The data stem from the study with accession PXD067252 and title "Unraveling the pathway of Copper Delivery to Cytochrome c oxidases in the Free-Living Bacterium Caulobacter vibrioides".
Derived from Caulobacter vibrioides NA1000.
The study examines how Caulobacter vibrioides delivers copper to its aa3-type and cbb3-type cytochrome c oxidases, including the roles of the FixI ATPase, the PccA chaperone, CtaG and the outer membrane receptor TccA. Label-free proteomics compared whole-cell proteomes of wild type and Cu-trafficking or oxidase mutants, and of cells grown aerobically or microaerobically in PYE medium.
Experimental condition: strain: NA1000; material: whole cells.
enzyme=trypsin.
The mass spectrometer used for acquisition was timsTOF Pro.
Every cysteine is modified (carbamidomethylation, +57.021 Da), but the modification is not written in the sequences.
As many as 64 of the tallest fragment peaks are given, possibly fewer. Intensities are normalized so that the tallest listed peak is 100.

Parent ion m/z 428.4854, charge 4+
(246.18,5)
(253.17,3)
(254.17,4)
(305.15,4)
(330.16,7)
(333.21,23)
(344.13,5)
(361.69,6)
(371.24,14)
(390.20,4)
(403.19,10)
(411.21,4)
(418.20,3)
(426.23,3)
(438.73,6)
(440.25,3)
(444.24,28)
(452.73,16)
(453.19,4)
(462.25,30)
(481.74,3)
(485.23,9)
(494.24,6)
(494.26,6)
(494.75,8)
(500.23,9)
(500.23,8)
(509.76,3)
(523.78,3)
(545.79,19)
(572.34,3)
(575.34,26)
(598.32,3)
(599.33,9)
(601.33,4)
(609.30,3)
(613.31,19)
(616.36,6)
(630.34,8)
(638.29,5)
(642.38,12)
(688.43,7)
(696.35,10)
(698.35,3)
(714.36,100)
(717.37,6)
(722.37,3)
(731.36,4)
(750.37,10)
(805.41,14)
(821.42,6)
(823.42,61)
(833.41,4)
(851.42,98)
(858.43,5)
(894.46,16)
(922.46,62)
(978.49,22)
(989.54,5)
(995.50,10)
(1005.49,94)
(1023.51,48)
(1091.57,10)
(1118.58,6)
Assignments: 246.18 -> y2+, 330.16 -> int. LES, 333.21 -> y3+, 344.13 -> int. PMD, 371.24 -> b3+, 444.24 -> y4-H2O+, 452.73 -> b8-H2O++, 462.25 -> y4+, 500.23 -> int. RPMD, 575.34 -> y5+, 599.33 -> b5+, 613.31 -> y11-H2O++, 688.43 -> y6+, 696.35 -> b6-H2O+, 714.36 -> b6+, 823.42 -> a7+, 833.41 -> b7-H2O+, 851.42 -> b7+, 894.46 -> a8+, 922.46 -> b8+, 995.50 -> a9+, 1005.49 -> b9-H2O+, 1023.51 -> b9+, 1118.58 -> b10-H2O+
Top hit: TIRPMDHATILESVK [very high, 99%]
Modified residues: none | Precursor mass error: -0.6 ppm | Intensity explained: 74% | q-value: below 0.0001 | Protein: Pyruvate dehydrogenase E1 component subunit beta (CCNA_01800, A0A0H3C950) | Species: Caulobacter vibrioides | Precursor neutral mass: 1709.912 Da | Order taken from the database: T1-R3, P4-M5, V14-K15